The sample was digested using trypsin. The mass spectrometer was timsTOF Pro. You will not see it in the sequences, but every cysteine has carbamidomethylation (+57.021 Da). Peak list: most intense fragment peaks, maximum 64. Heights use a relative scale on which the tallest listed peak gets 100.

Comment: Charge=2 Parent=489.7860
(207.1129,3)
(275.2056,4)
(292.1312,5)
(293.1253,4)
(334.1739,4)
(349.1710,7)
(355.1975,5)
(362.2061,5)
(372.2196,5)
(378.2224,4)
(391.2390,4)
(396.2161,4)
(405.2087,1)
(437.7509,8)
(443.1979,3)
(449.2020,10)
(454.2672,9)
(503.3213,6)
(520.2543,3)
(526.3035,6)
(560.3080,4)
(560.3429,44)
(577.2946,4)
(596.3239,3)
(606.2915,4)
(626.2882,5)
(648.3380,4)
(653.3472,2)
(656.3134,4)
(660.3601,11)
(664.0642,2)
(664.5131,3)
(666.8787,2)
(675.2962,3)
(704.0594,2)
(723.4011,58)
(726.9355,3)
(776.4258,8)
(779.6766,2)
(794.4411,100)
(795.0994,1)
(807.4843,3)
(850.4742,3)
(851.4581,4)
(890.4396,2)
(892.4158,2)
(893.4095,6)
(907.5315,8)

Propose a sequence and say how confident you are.
ALAYGLDKK
Confidence: near certain

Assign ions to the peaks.
275.2056: y2
292.1312: int. AYG
334.1739: int. YGL
362.2061: y6^2
372.2196: y3-H2O
449.2020: int. YGLD
454.2672: y8^2
503.3213: y4
560.3429: y5
723.4011: y6
776.4258: y7-H2O
794.4411: y7
907.5315: y8

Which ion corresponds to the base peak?
The peak at m/z 794.4411 comes from y7, that is, the last 7 residues (AYGLDKK), charge 1+.

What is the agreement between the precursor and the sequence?
Since the calculated m/z is 489.7846, the error works out to +2.9 ppm.